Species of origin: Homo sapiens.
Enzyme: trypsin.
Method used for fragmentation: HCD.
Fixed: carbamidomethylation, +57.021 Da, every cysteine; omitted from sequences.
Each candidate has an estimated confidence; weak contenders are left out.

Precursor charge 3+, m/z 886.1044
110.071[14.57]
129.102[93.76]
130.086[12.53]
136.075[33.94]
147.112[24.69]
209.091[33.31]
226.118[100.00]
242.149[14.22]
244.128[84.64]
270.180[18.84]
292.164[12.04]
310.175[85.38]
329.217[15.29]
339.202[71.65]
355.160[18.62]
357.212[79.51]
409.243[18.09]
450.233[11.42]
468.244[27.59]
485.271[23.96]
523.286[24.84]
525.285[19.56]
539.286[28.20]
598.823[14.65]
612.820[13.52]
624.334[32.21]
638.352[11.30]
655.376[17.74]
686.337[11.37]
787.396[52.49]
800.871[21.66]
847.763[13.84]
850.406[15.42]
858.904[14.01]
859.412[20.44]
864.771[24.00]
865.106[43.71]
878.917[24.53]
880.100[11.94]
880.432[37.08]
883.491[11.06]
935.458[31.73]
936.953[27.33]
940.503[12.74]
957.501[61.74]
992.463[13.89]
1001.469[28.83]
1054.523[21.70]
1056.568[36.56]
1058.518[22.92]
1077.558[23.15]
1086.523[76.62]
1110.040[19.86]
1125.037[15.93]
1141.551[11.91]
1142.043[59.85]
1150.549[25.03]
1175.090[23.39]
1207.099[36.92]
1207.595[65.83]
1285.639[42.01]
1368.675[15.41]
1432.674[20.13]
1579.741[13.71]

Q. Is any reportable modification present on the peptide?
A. Yes, the peptide carries oxidation on M12.

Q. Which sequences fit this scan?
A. DKLQGIEVGHFM[+15.9949]GGDVGIYTNVYK
Conf.: almost certain

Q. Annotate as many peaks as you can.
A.
- immonium H, 110.071
- y1-18, 129.102
- y1-17, 130.086
- immonium Y, 136.075
- y1, 147.112
- b2-18, 226.118
- internal LQ, 242.149
- b2, 244.128
- internal VGI, 270.180
- y2-18, 292.164
- y2, 310.175
- a3, 329.217
- b3-18, 339.202
- b3, 357.212
- y3, 409.243
- b4-17, 468.244
- b4, 485.271
- y4, 523.286
- b10^2, 539.286
- b11^2, 612.820
- y5, 624.334
- b6-17, 638.352
- b6, 655.376
- b12^2, 686.337
- y6, 787.396
- b15^2, 800.871
- y23^3, 847.763
- b16^2, 850.406
- y15^2, 858.904
- y15^2 M+1, 859.412
- p-64^3, 864.771
- p-64^3 M+1, 865.106
- b17^2, 878.917
- p-18^3, 880.100
- p-17^3, 880.432
- b8, 883.491
- b18^2, 935.458
- y17^2, 936.953
- b9, 940.503
- y8, 957.501
- y18-18^2, 992.463
- y18^2, 1001.469
- y20-64^2, 1054.523
- y9, 1056.568
- b20-18^2, 1058.518
- b10, 1077.558
- y20^2, 1086.523
- y21-18^2, 1141.551
- y21-17^2, 1142.043
- y21^2, 1150.549
- y22-64^2, 1175.090
- y22^2, 1207.099
- y22^2 M+1, 1207.595
- y12, 1285.639
- y13-64, 1368.675
- y13, 1432.674
- y14, 1579.741